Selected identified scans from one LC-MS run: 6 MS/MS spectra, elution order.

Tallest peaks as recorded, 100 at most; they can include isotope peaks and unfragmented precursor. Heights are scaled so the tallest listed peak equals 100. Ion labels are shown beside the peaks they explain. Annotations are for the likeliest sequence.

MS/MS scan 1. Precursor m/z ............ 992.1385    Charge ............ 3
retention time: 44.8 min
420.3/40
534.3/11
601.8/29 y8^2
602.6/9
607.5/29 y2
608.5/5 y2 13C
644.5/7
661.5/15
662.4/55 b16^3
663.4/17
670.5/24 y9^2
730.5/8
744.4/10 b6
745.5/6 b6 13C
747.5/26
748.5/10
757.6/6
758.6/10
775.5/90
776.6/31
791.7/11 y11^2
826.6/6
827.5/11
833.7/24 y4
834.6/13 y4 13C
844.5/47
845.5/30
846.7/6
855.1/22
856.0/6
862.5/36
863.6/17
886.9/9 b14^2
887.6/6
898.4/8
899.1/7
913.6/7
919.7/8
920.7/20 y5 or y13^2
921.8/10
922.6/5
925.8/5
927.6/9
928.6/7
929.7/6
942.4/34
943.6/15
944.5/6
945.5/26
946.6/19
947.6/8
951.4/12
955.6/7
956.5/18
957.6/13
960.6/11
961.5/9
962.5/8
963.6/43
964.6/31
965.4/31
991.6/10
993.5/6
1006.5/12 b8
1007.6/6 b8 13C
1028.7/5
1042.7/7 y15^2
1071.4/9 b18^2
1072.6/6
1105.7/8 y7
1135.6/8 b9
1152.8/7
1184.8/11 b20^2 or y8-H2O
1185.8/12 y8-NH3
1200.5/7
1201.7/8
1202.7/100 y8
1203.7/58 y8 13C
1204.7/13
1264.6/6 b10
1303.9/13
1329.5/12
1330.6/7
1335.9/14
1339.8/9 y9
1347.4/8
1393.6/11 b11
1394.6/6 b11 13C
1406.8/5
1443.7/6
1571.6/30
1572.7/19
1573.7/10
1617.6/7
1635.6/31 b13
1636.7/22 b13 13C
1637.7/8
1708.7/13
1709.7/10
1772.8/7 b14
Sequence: (+42.01)-SSLREEM(+15.99)DEEELEHPNASPEK(+304.21)R
Match probability: 99%
Close rivals: none in contention
Mods: acetylation on the N-terminus, oxidation on M7 and an iTRAQ 8-plex tag on K21
Formula: C115[13C]7H196N35[15N]O48S
Precursor mass error: +0.3 ppm
Protein match: Putative pre-mRNA-splicing factor ATP-dependent RNA helicase DHX32 (Dhx32, A6HX39)
Measured neutral mass: 2973.394 Da
Residues the ladder does not order: S1-E6, L12-E13, A17-S18, P19-E20, K21-R22

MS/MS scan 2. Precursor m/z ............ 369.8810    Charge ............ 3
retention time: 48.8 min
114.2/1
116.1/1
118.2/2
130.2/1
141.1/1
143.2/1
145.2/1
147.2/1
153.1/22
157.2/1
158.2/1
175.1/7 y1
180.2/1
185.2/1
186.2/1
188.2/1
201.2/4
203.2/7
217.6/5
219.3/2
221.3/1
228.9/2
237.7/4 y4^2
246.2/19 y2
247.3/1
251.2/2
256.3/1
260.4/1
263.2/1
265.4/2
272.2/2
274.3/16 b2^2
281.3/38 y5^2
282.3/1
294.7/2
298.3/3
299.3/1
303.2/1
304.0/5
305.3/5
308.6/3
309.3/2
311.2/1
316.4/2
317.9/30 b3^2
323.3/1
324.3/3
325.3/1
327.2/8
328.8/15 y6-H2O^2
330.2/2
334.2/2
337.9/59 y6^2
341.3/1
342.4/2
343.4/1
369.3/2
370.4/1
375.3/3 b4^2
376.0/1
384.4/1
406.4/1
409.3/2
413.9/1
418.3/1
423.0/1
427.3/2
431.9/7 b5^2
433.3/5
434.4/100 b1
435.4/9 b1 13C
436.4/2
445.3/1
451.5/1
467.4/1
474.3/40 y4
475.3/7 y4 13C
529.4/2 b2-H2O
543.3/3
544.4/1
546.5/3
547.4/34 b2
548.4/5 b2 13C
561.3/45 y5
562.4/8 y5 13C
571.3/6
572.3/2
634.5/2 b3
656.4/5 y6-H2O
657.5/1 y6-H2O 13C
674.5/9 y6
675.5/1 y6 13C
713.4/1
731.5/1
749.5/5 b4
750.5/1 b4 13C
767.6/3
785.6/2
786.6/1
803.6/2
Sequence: (+304.21)-ELSDLAR
Match probability: 99%
Close rivals: none in contention
Mods: an iTRAQ 8-plex tag on the N-terminus
Formula: C40[13C]7H82N13[15N]O16
Precursor mass error: -2.4 ppm
Protein match: Ubiquitin-conjugating enzyme E2 D3 (Ube2d3, P61078)
Measured neutral mass: 1106.621 Da
Residues the ladder does not order: none

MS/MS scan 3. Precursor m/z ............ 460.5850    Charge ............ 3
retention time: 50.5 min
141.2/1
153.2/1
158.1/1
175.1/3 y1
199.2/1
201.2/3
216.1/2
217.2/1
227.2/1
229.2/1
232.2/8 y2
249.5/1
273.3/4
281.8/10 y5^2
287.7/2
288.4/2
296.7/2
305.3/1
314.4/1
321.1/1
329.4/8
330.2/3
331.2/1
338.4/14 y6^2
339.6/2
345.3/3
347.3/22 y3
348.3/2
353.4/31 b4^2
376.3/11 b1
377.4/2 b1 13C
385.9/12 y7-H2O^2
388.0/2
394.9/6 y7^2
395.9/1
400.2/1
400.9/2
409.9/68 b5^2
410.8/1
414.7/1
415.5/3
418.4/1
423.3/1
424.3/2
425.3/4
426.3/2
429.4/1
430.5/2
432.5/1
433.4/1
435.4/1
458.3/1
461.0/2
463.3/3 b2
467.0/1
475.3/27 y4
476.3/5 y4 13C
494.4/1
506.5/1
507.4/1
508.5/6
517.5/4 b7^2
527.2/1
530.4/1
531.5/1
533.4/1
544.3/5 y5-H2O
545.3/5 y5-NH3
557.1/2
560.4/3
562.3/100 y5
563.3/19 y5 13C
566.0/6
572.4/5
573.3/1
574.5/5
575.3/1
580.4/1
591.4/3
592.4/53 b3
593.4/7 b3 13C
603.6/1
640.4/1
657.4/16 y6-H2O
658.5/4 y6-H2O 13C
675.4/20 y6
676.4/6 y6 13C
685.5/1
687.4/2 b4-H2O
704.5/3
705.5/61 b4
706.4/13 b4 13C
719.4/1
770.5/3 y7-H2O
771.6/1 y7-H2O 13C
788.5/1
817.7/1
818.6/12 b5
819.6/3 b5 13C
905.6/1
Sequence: (+304.21)-ASELLSQDGR
Match probability: 99%
Close rivals: none in contention
Mods: an iTRAQ 8-plex tag on the N-terminus
Formula: C50[13C]7H98N17[15N]O21
Precursor mass error: -2.0 ppm
Measured neutral mass: 1378.733 Da
Residues the ladder does not order: none

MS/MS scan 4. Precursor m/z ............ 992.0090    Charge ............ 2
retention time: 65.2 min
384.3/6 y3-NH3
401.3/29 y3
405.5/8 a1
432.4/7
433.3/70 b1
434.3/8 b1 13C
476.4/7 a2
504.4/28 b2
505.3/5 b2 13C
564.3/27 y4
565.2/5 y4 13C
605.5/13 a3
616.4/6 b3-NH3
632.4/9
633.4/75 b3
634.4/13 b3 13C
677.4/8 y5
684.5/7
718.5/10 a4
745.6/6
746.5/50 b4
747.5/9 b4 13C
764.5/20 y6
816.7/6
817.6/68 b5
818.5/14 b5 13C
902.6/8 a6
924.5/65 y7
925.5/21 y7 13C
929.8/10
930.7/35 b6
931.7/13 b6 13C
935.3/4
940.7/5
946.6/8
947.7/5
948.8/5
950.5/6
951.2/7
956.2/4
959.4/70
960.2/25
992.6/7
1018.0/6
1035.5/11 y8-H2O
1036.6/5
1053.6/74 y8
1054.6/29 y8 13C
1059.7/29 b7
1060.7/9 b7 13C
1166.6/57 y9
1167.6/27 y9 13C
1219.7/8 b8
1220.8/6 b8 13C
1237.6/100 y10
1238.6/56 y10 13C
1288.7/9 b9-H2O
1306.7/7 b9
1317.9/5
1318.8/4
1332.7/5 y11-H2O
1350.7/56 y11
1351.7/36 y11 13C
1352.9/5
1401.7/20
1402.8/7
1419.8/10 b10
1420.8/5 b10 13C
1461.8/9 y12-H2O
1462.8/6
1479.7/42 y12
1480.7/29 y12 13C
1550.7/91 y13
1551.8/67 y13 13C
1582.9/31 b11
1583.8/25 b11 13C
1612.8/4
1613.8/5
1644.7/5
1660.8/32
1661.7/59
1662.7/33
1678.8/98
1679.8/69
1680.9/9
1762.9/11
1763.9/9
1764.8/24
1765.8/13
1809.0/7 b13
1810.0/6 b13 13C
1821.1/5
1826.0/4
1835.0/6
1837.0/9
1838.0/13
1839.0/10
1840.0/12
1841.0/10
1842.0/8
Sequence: (+304.21)-QAEIAIEC(+57.02)SIYPER
Match probability: 99%
Close rivals: none in contention
Mods: an iTRAQ 8-plex tag on the N-terminus and carbamidomethylation on C8
Formula: C79[13C]7H139N22[15N]O28S
Precursor mass error: -2.6 ppm
Protein match: Phosphatidylinositol 4-kinase type 2-alpha (Pi4k2a, Q99M64)
Measured neutral mass: 1982.003 Da
Residues the ladder does not order: P12-E13

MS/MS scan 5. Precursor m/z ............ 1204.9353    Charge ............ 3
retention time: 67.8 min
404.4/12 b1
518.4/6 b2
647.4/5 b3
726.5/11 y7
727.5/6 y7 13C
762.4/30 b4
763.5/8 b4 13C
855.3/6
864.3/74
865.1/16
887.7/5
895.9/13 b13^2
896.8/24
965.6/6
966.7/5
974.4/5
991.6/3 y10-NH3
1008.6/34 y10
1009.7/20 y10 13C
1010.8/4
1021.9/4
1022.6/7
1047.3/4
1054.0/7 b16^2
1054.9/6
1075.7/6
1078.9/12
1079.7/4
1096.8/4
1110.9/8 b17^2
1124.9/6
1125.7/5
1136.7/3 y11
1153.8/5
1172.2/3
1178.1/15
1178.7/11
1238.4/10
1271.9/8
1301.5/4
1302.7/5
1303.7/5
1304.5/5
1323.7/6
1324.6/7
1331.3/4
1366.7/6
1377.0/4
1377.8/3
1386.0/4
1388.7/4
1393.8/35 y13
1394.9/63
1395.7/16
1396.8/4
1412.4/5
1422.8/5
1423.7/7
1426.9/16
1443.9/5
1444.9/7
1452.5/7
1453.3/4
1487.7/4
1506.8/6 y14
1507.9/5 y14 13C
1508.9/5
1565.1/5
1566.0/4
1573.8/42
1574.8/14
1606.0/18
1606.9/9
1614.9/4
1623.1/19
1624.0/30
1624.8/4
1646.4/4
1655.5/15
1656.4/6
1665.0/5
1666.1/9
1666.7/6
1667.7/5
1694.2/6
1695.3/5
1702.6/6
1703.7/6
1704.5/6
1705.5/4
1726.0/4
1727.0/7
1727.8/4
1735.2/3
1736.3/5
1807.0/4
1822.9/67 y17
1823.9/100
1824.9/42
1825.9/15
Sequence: (+304.21)-VNEDTM(+15.99)ELIRGPDGVC(+57.02)IPC(+57.02)QPGQPGQLVGR
Match probability: 90%
Close rivals: none in contention
Mods: an iTRAQ 8-plex tag on the N-terminus, oxidation on M6, carbamidomethylation on C16 and carbamidomethylation on C19
Formula: C144[13C]7H250N45[15N]O50S3
Precursor mass error: +1.1 ppm
Protein match: Arachidonate--CoA ligase (Slc27a4, A6JTS4)
Measured neutral mass: 3611.784 Da
Residues the ladder does not order: T5-D13, G14-C16, P18-C19, P21-Q23, P24-R30

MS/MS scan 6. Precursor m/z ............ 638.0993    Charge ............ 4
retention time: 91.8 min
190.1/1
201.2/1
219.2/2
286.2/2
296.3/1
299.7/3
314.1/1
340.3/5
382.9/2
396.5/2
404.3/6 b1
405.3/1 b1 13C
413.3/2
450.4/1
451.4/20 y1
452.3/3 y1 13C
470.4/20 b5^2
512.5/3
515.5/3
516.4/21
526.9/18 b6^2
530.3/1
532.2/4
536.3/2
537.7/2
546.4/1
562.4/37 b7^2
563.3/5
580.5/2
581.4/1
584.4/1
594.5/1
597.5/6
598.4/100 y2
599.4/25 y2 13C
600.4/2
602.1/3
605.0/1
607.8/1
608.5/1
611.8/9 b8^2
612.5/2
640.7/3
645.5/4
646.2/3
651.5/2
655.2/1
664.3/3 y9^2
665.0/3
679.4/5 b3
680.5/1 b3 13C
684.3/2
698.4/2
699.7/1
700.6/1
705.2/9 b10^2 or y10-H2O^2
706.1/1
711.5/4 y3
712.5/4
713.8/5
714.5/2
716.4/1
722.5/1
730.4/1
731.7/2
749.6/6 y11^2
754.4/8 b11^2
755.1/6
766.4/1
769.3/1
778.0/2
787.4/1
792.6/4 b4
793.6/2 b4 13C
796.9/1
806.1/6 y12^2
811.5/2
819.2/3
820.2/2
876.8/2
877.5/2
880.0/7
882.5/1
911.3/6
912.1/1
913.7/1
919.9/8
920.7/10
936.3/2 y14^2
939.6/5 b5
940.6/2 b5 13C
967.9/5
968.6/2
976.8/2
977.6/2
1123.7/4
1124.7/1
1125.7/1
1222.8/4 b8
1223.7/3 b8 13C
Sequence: (+304.21)-VQM(+15.99)IM(+15.99)LAVGEVEDSIFK(+304.21)
Match probability: 99%
Close rivals: none in contention
Mods: an iTRAQ 8-plex tag on the N-terminus, oxidation on M3, oxidation on M5 and an iTRAQ 8-plex tag on K17
Formula: C99[13C]14H189N25[15N]2O34S2
Precursor mass error: -2.4 ppm
Protein match: 5'-3' exoribonuclease (Xrn2, A6K799)
Measured neutral mass: 2548.368 Da
Residues the ladder does not order: Q2-M3, G9-V11, E12-S14

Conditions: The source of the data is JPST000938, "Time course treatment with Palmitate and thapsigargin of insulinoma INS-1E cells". Material from Rattus rattus was analysed. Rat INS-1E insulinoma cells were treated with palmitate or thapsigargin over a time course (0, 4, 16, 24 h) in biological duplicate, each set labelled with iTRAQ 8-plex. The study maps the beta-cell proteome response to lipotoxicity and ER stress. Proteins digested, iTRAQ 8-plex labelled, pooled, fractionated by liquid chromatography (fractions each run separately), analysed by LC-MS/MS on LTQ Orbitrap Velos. Experimental condition: material: INS-1E insulinoma cells; strain: INS-1E. Cleavage enzyme: trypsin. Peptides were fragmented with CID and the spectra were recorded on LTQ Orbitrap Velos. MS2 resolution: low (0.5 m/z tolerance).